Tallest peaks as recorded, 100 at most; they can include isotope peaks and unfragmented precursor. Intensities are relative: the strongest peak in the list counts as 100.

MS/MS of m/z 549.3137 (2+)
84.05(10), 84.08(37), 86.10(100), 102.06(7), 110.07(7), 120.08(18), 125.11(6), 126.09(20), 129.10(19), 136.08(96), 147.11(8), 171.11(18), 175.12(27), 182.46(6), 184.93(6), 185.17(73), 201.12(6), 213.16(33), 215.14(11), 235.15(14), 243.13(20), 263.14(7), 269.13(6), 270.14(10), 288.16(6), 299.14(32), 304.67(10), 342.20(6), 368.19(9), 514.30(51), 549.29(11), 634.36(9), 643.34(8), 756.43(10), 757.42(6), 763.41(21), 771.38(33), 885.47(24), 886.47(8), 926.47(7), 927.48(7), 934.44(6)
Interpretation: VLELEPGNVK
Certainty: near certain, 99%
Could also be: nothing close
Elemental formula: C49H84N12O16
Calculated mass: 1096.6128 Da
Precursor mass error: +0.0 ppm
Intensity explained: 49%
Backbone bonds with an ion: 5 of 9
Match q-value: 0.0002
Taxon: Homo sapiens
Order taken from the database: V1-L2, P6-V9
What each peak is: imm(E-H2O) = 84.05; imm(K-NH3) = 84.08; imm(L/I) = 86.10; imm(E) = 102.06; y(1)-H2O+ = 129.10; y(1)+ = 147.11; a(2)+ = 185.17; b(2)+ = 213.16; int PGN = 269.13; b(3)+ = 342.20; int PGNV = 368.19; y(5)+ = 514.30; y(6)+ = 643.34; y(7)+ = 756.43; y(8)+ = 885.47; y(8)+ iso1 = 886.47

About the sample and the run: Sample source (organism): Homo sapiens. The proteins had been digested by trypsin. Mass spectrometer Q Exactive HF, fragmentation HCD.